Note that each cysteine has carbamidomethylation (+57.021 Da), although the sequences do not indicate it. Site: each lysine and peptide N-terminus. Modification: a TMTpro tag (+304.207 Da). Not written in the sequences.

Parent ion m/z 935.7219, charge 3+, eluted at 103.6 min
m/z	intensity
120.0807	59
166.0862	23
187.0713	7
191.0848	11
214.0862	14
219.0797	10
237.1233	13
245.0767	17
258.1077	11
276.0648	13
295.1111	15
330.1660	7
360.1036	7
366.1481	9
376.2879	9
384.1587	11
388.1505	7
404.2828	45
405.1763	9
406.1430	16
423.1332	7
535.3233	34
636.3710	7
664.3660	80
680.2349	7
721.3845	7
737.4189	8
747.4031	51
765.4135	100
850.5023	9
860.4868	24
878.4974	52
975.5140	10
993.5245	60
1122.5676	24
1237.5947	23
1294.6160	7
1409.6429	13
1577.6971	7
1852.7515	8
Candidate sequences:
1) VMETLDEDGDGECDFQEFM(+15.99)AF, near certain, 99%
PTMs: oxidation on M19
Theoretical neutral mass: 2804.1464 Da
Intensity explained: 94%
Cleavages seen: 13 of 20
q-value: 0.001
Protein match: Protein S100-B (S100b, P04631)
Location: 57-77
Organism: Rattus norvegicus
Measured neutral mass: 2804.144 Da
Order not shown by the fragments: G11-F18
Marked peaks:
166.0862 y1
237.1233 y2
384.1587 y3
404.2828 b1
535.3233 b2
664.3660 b3
765.4135 b4
878.4974 b5
993.5245 b6
1122.5676 b7
1237.5947 b8
1294.6160 b9
1409.6429 b10
366.1481 y3-H2O
747.4031 b4-H2O
860.4868 b5-H2O
975.5140 b6-H2O
1577.6971 b12-H2O
1852.7515 b14-H2O
376.2879 a1
636.3710 a3
737.4189 a4
850.5023 a5
187.0713 internal-GE
191.0848 internal-M(+15.99)A-CO
219.0797 internal-M(+15.99)A
245.0767 internal-DE
258.1077 internal-QE
276.0648 internal-CD
295.1111 internal-FM(+15.99)
330.1660 internal-TLD
360.1036 internal-DED
405.1763 internal-FQE
423.1332 internal-CDF
120.0807 F immonium

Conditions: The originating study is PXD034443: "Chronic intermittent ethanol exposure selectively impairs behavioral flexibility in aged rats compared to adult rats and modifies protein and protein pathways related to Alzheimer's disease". The material is from Rattus norvegicus. Sample conditions: material: hippocampus; time: aged (70 weeks old at start); tmt mix: ethanol gavage and water gavage rats; fraction: 5. Digest: trypsin. These spectra were measured on Q Exactive HF.